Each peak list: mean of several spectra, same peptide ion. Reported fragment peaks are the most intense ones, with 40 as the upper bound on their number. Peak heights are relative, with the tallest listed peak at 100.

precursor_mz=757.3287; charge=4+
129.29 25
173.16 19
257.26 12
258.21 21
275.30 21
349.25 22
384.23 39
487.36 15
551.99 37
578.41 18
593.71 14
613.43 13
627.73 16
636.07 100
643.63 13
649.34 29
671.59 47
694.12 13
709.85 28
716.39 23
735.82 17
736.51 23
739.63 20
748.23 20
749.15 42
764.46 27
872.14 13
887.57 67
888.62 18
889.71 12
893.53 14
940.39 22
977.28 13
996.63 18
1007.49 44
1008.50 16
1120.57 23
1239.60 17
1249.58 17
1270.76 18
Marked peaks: y9 (1007.49) | y6 (649.34) | y7 or b14++ (764.46) | b2 (129.29) | y10 (1120.57) | y3 (349.25) | y5 (578.41) | y11 (1249.58) | y9 iso1 (1008.50) | b16+++ (593.71) | y22+++ (872.14) | y17++ (977.28) | y12++ (694.12)
Best hit: GAGNLDM(ox)HVYHNSDLHEINEDANDSSR, probability 90%
Chemical formula: C122H184N40O49S; Explained intensity: 28%

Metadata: Material from Zea mays was analysed. Precursors were fragmented using HCD. The fragment scans are low resolution (about ±0.5 m/z).